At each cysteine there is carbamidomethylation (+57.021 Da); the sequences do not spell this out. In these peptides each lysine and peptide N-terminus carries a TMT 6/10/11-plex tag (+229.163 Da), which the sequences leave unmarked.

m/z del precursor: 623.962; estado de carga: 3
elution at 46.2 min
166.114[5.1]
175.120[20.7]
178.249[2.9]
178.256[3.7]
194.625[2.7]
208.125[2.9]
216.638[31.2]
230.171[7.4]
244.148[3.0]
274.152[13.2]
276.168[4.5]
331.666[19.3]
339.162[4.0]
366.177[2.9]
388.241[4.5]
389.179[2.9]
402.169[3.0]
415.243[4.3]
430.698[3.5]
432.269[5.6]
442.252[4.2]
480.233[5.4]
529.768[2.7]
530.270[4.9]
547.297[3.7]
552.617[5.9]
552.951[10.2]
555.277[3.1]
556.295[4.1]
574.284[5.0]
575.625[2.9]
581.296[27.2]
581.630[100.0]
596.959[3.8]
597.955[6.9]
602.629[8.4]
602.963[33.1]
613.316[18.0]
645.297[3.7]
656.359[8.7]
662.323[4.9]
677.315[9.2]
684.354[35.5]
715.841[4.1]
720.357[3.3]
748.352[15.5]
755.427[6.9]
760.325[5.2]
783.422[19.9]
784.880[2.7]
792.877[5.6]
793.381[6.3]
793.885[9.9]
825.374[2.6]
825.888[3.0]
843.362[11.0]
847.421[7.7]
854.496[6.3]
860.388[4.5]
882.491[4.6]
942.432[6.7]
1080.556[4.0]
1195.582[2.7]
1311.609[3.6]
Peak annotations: 175.120 is y1 | 166.114 is y2++ | 432.269 is y3 | 216.638 is y3++ | 547.297 is y4 | 274.152 is y4++ | 662.323 is y5 | 331.666 is y5++ | 389.179 is y6++ | 677.315 is b4 | 748.352 is b5 | 847.421 is b6 | 415.243 is y3-NH3 | 208.125 is y3-NH3++ | 530.270 is y4-NH3 | 645.297 is y5-NH3 | 760.325 is y6-NH3 | 860.388 is y7-CH4SO | 442.252 is b2-CH4SO | 556.295 is b3-CH4SO | 613.316 is b4-CH4SO | 684.354 is b5-CH4SO | 783.422 is b6-CH4SO | 882.491 is b7-CH4SO | 720.357 is a5 | 602.629 is prec-CH4SO+++ | 230.171 is tag ion
Leading candidate: M[+15.9949]ENGAVVM[+15.9949]DDDTRR, confident, 99%
Modified residues: oxidation on M1 and oxidation on M8; Molecular formula: C70[13C]4H125N22[15N]O29S2; Bond coverage: 9 of 13; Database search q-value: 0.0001; Organism: Desulfitobacterium hafniense

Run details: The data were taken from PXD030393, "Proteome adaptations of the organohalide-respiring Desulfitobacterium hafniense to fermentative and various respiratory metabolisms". In terms of species, the sample is from Desulfitobacterium hafniense DCB-2. Recorded for this sample: strain: DCB-2; material: cells; extract: OFF-Gel peptide fraction; fraction: 01. Proteins were digested with trypsin. The instrument in this experiment was Orbitrap Fusion Lumos; ions were fragmented by HCD.